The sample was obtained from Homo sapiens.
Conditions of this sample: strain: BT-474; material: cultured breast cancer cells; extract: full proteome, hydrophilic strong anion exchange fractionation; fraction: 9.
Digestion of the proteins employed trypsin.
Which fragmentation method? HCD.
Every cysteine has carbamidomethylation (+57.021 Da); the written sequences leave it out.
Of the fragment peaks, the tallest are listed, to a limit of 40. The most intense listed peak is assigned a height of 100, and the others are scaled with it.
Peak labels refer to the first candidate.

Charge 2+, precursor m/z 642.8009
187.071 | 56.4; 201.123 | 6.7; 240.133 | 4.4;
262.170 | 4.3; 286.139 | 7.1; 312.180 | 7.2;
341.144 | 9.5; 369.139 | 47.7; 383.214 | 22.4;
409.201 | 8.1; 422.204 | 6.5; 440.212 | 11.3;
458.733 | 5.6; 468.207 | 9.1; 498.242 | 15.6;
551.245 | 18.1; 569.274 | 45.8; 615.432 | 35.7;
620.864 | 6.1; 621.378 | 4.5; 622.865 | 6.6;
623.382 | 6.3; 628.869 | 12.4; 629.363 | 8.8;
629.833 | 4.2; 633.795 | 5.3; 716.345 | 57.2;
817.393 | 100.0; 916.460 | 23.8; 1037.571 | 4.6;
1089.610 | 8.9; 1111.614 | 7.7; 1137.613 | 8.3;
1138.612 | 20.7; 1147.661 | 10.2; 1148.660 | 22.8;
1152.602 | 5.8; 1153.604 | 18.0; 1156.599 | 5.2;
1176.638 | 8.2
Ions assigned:
  187.07 int GE
  201.12 int VT
  286.14 int GEV
  312.18 y2
  341.14 a4
  369.14 b4
  383.21 y3
  409.20 y7++
  440.21 a5
  458.73 y8++
  468.21 b5
  498.24 y4
  551.25 b6-H2O
  569.27 y5
  633.80 parent-H2O++
  716.35 y6
  817.39 y7
  916.46 y8
Candidates:
1. (-17.03)-QAGEVTFADAHR, probability 99%
PTMs: cyclisation to pyroglutamate on the N-terminus; Molecular formula: C55H81N17O19; Theoretical neutral mass: 1283.5895 Da; Share of listed intensity explained: 67%; Backbone bonds with an ion: 7 of 11; Source protein: Serine/arginine-rich splicing factor 5 (SRSF5, Q13243); Location: 130-141; Species: Homo sapiens; Measured neutral mass: 1283.587 Da